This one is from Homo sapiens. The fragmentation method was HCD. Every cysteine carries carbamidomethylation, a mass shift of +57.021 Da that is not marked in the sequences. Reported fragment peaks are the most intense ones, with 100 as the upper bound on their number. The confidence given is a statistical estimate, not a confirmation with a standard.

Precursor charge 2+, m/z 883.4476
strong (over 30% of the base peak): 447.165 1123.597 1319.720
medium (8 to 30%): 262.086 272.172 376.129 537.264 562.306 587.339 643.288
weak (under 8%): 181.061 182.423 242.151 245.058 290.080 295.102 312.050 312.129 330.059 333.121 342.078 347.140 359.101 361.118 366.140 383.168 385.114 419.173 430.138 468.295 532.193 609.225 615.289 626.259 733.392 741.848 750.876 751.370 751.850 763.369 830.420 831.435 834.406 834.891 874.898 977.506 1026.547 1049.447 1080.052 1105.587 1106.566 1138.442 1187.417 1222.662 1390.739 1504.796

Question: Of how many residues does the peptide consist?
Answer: 16 residues.

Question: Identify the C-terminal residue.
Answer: Lysine, i.e. K.

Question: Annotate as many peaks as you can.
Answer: 587.34 [y5] | 830.42 [y7] | 1026.55 [y9] | 1123.60 [y10] | 562.31 [y10++] | 1222.66 [y11] | 1319.72 [y12] | 1504.80 [y14] | 262.09 [b2] | 376.13 [b3] | 447.17 [b4] | 643.29 [b6] | 1105.59 [y10-H2O] | 1106.57 [y10-NH3] | 245.06 [b2-NH3] | 312.13 [b3-CH4SO] | 359.10 [b3-NH3] | 383.17 [b4-CH4SO] | 430.14 [b4-NH3] | 626.26 [b6-NH3] | 419.17 [a4] | 615.29 [a6] | 333.12 [internal-M[+15.9949]NA] | 537.26 [internal-PPVNE]

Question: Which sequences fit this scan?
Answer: {"NM[+15.9949]NAPVPPVNEPETLK": "very strong, 99%"}

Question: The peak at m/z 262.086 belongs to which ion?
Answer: The identity of the m/z 262.086 peak is b2: the first 2 residues (NM), charge 1+.

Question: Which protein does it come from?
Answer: Caprin-1 (CAPRIN1, Q14444), residues 521 to 536.

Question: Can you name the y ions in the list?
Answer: y5, y7, y9, y10, y11, y12 and y14.